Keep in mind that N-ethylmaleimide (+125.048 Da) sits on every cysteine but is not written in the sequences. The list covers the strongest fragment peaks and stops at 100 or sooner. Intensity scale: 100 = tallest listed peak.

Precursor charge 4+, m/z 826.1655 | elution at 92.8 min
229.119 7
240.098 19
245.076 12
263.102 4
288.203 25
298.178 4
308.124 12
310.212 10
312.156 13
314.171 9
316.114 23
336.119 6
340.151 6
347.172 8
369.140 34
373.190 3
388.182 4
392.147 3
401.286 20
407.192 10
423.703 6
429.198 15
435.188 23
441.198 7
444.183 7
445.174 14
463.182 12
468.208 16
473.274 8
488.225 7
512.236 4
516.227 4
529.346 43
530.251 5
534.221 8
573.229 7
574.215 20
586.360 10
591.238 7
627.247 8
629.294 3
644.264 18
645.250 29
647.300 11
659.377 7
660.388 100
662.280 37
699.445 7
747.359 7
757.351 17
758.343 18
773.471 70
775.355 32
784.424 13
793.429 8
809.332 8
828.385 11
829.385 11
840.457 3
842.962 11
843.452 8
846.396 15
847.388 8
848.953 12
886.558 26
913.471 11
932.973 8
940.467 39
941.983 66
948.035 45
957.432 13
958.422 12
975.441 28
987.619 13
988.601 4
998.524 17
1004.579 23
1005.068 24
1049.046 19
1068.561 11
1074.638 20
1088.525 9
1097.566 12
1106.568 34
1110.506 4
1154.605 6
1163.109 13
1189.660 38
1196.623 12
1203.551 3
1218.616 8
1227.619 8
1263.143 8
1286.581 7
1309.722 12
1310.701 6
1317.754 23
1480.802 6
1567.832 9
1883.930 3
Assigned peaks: 288.203 y2 +LR; 401.286 y3 +L; 529.346 y4 +Q; 660.388 y5 +M; 773.471 y6 +I; 886.558 y7 +L; 1074.638 y9 +ST; 1189.660 y10 +D; 1317.754 y11 +K; 659.377 y11(2+); 1480.802 y12 +Y; 1567.832 y13 +S; 784.424 y13(2+); 848.953 y14(2+) +E; 913.471 y15(2+) +E; 941.983 y16(2+) +G; 998.524 y17(2+) +L; 347.172 b3 +QAF; 591.238 b5 +DE; 662.280 b6 +A; 775.355 b7 +I; 932.973 y16-H2O(2+); 444.183 b4-H2O; 445.174 b4-NH3; 573.229 b5-H2O; 574.215 b5-NH3; 644.264 b6-H2O; 645.250 b6-NH3; 757.351 b7-H2O; 758.343 b7-NH3; 229.119 int. LD; 245.076 int. DE; 263.102 int. FD; 314.171 int. EAI; 316.114 int. DEA; 373.190 int. IMQ; 392.147 int. FDE; 407.192 int. YKD; 429.198 int. DEAI; 463.182 int. AFDE
Best hit: QAFDEAISELDSLGEESYKDSTLIMQLLR
Certainty: firm
Calculated monoisotopic mass: 3300.6072 Da
Mass error: +7.8 ppm
Share of listed intensity explained: 54%
Backbone bonds with an ion: 19 of 28

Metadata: The study exposed the streptophyte alga Mesotaenium endlicherianum to a grid of temperature and light conditions and profiled gene expression by RNA-seq to find conserved stress-response hubs. Proteomics was used on lipid droplets isolated from cultured cells to characterise lipid droplet proteins. Sample conditions: organism: Mesotaenium endlicherianum; medium: Woods Hole medium; time: 23 days growth; setting: 22 °C, 70-80 µmol photons m-2 s-1. Protease for the digest: trypsin. Precursors were fragmented using HCD; instrument: Q Exactive HF.